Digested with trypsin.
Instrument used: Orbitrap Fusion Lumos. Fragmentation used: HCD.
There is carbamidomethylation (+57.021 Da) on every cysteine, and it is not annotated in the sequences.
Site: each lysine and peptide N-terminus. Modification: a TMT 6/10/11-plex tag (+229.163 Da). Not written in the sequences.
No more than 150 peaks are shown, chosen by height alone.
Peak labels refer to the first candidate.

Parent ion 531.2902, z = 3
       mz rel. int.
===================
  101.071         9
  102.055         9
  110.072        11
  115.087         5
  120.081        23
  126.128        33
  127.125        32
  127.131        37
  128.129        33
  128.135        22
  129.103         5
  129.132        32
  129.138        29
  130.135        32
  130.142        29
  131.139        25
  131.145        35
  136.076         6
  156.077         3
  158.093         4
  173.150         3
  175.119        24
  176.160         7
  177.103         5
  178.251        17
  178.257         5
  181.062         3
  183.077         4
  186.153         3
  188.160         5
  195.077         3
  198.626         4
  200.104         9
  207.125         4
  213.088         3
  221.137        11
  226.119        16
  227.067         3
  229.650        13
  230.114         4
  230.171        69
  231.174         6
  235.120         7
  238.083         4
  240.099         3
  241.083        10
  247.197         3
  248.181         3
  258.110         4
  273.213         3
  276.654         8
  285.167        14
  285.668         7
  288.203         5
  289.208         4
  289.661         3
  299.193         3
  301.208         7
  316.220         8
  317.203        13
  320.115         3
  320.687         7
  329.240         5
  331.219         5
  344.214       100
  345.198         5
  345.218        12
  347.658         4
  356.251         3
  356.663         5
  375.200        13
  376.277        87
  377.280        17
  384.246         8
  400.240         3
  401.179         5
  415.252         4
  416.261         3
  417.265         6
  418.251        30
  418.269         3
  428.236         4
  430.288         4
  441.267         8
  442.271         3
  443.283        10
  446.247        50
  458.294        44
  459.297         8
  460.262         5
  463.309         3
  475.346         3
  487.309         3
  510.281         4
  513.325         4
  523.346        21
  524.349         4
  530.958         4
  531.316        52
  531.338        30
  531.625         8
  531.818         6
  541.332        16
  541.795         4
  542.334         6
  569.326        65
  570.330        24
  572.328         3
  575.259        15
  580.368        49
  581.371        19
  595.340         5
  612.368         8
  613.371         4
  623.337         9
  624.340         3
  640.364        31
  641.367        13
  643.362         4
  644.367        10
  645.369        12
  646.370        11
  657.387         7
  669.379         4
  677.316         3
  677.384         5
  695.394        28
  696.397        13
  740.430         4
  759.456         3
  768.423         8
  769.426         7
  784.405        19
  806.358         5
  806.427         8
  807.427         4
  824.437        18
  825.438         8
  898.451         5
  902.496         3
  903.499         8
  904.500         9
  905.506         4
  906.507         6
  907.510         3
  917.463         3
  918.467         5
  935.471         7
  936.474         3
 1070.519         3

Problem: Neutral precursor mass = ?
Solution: Computed: 1590.849 Da. Method: (m/z − 1.00728) × 3.

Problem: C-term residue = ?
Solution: K, that is, lysine.

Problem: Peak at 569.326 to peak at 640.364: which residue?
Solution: A residue mass of 71.037, that of alanine (A), matches the observed gap of 71.038.

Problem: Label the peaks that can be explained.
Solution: 376.277: y1 +K, 523.346: y2 +F, 580.368: y3 +G, 695.394: y4 +D, 824.437: y5 +E, 344.214: b1 +N, 441.267: b2 +P, 569.326: b3 +Q, 640.364: b4 +A, 768.423: b5 +Q, 677.384: y4-H2O, 806.427: y5-H2O, 935.471: y6-NH3, 623.337: b4-NH3, 316.220: a1, 541.332: a3, 612.368: a4, 740.430: a5, 200.104: internal QA, 226.119: internal PQ, 230.114: internal QE-CO, 240.099: internal QE-H2O, 258.110: internal QE, 101.071: immonium Q, 102.055: immonium E, 120.081: immonium F, 230.171: cleaved tag, 126.128: tag reporter, 127.125: tag reporter, 127.131: tag reporter, 128.129: tag reporter, 128.135: tag reporter, 129.132: tag reporter, 129.138: tag reporter, 130.135: tag reporter, 130.142: tag reporter, 131.139: tag reporter, 131.145: tag reporter, 231.174: cleaved tag iso1, 345.218: b1 iso1, 377.280: y1 iso1, 442.271: b2 iso1, 524.349: y2 iso1, 542.334: a3 iso1, 570.330: b3 iso1, 581.371: y3 iso1, 613.371: a4 iso1, 624.340: b4-NH3 iso1, 641.367: b4 iso1, 696.397: y4 iso1, 769.426: b5 iso1, 807.427: y5-H2O iso1, 825.438: y5 iso1, 936.474: y6-NH3 iso1

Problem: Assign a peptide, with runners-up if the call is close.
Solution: NPQAQEDGFK
Estimated probability: 99%
Lower-ranked matches: -

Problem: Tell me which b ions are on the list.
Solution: b1, b2, b3, b4 and b5.

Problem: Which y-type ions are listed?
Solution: y1, y2, y3, y4 and y5.

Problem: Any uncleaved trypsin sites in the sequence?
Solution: None present.

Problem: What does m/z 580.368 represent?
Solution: Assignment for m/z 580.368: y3, i.e. the last 3 residues (GFK), charge 1+.